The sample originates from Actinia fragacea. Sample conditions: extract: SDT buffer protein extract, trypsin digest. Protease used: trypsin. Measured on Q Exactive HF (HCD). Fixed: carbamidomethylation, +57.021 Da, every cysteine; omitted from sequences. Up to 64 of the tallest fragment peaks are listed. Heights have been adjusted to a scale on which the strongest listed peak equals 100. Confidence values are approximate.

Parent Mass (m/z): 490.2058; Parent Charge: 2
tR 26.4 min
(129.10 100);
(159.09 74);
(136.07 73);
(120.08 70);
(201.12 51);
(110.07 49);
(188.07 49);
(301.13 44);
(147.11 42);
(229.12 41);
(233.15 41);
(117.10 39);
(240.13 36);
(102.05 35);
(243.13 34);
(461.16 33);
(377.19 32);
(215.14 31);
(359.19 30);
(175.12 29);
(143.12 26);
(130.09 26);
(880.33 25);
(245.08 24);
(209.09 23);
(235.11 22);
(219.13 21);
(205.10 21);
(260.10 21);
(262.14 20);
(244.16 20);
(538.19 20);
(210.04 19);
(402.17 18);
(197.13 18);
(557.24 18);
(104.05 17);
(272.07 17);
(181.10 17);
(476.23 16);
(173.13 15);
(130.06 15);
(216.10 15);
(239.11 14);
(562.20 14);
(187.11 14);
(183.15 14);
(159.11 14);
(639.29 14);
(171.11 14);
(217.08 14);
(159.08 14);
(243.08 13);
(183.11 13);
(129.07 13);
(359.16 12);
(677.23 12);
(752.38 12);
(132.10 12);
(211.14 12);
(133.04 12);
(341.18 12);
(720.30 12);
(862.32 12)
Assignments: y1 +W = 205.10; y4 +HTN = 557.24; y5 +Y = 720.30; y6 +C = 880.33; b2 +VC = 260.10; y2-18 = 301.13; y3-18 = 402.17; y6-18 = 862.32; imm. H = 110.07; imm. C(cam) = 133.04; imm. Y = 136.07; imm. W = 159.09
Potential peptides:
#1 VCYHTNW (80%)
Measured neutral mass: 978.397 Da